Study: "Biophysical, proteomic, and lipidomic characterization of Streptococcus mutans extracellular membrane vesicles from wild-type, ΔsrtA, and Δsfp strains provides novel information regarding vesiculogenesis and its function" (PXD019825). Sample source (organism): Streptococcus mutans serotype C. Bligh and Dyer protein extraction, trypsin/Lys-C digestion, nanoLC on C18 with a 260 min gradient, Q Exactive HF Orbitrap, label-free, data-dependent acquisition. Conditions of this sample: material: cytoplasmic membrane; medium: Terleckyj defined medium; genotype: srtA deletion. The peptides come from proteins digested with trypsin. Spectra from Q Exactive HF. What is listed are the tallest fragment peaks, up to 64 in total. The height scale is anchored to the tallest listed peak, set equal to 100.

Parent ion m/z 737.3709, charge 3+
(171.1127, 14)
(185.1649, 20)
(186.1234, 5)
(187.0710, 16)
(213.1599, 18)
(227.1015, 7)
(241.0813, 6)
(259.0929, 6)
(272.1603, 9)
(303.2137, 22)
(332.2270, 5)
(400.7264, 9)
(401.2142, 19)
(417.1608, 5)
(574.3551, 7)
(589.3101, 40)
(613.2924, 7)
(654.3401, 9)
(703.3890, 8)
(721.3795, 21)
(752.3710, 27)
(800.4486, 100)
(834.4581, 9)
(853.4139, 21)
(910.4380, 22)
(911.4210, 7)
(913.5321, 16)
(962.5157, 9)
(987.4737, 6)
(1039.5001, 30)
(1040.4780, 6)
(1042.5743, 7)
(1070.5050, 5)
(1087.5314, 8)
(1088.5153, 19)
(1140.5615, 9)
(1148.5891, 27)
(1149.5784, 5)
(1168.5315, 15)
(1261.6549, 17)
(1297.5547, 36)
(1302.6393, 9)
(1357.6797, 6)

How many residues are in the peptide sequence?
Residues: 19.

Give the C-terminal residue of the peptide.
That is lysine (K).

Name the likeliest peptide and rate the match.
1. RVFADYTGEEELPELEGKK (prob. 0.99)

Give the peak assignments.
800.45 y7, 589.31 b5, 1297.55 b11, 1039.50 b9, 752.37 b6, 910.44 b8, 853.41 b7, 913.53 y8, 187.07 internal-AD, 1168.53 b10, 654.34 internal-PELEGK, 400.73 y7(2+), 703.39 y6, 1042.57 y9, 227.10 internal-PE, 574.36 y5, 1357.68 y12, 241.08 internal-EE-H2O, 259.09 internal-EE, 332.23 y3, 417.16 internal-TGEE, 186.12 internal-GK

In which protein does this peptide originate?
Phosphoribosylformylglycinamidine cyclo-ligase (purM, Q8DWL1), residues 198 to 216.

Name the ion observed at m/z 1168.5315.
m/z 1168.5315 = b10; the first 10 residues (RVFADYTGEE), charge 1+.